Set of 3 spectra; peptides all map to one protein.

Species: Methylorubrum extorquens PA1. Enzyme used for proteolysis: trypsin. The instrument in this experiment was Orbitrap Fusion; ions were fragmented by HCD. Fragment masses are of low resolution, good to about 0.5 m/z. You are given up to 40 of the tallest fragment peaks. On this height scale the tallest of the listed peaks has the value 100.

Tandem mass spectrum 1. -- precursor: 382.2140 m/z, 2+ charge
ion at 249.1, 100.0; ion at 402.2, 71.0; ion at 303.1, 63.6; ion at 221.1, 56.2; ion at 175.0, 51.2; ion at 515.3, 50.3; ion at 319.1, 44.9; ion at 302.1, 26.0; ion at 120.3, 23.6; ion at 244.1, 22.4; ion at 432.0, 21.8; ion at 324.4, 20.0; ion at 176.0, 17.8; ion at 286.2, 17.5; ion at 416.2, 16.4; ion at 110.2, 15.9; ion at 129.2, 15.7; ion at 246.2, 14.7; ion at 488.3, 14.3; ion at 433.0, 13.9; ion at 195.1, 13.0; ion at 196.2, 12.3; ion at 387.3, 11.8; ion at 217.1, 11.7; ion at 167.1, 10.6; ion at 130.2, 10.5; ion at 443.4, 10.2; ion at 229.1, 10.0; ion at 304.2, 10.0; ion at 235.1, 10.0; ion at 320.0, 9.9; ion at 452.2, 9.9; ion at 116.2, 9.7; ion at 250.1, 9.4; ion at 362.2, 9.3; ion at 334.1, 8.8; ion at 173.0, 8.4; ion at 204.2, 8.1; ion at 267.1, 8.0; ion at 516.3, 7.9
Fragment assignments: 175.0 is y1 +R, 246.2 is y2 +A, 402.2 is y4 +GV, 515.3 is y5 +I, 249.1 is b2 +(pyro)-QH, 362.2 is b3 +I, 229.1 is y2-NH3, 221.1 is a2, 334.1 is a3, 110.2 is imm(H), 516.3 is y5 iso1
Top candidate: (pyro)-QHIGVAR, probability 0.95

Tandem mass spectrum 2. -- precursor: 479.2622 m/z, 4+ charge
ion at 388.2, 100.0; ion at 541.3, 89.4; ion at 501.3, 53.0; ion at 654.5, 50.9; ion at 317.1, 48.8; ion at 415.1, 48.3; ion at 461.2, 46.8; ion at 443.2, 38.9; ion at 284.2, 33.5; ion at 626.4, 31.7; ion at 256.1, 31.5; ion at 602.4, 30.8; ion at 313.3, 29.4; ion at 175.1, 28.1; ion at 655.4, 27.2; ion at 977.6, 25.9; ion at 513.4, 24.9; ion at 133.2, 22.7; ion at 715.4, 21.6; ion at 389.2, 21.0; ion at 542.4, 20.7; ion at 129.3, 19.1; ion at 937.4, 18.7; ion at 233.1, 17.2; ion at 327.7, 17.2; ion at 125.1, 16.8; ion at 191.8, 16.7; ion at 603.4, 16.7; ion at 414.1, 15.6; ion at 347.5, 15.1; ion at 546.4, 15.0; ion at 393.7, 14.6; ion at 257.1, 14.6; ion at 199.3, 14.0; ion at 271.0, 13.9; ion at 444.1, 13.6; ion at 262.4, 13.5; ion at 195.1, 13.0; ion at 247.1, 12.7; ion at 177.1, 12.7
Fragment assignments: 175.1 is y1 +R, 317.1 is y3 +AA, 388.2 is y4 +A, 501.3 is y5 +L, 602.4 is y6 +T, 715.4 is y7 +L, 977.6 is y9 +MM, 541.3 is b5, 654.5 is b6 +L, 327.7 is b6++, 937.4 is b8 +PW, 626.4 is a6, 389.2 is y4 iso1, 542.4 is b5 iso1, 655.4 is b6 iso1
Top candidate: GRVPMLPWMMLTLAAAR, probability 0.99

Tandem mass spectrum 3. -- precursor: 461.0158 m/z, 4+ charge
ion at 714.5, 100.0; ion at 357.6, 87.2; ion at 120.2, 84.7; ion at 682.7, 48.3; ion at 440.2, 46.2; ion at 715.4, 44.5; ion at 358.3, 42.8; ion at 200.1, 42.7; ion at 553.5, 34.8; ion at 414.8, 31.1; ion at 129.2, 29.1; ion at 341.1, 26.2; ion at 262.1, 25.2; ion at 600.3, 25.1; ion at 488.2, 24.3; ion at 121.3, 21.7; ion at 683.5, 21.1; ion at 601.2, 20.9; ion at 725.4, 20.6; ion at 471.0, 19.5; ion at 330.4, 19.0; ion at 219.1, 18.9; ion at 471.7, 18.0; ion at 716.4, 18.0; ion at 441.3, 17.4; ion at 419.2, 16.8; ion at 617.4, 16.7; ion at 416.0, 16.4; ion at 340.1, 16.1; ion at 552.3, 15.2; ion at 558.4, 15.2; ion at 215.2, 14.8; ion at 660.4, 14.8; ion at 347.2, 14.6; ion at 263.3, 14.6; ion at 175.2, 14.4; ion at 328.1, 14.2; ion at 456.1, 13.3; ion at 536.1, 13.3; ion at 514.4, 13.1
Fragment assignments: 175.2 is y1 +R, 488.2 is y4 +NAK, 617.4 is y5 +E, 714.5 is y6 +P, 471.7 is y8++ +NL, 341.1 is b3 +ARL, 440.2 is b4 +V, 553.5 is b5 +I, 682.7 is b6 +E, 600.3 is y5-NH3, 200.1 is a2, 725.4 is b13-H2O++ or a7, 120.2 is imm(F), 441.3 is b4 iso1, 683.5 is b6 iso1, 715.4 is y6 iso1
Top candidate: ARLVIEAFNLPENAKR, probability 0.99

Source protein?
CoA ester lyase (BK022_19255, A0A1S1P2F1).

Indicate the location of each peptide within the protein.
GRVPMLPWMMLTLAAAR (170-186), ARLVIEAFNLPENAKR (246-261), QHIGVAR (274-280).

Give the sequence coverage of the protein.
40 of the 296 residues, or 14%.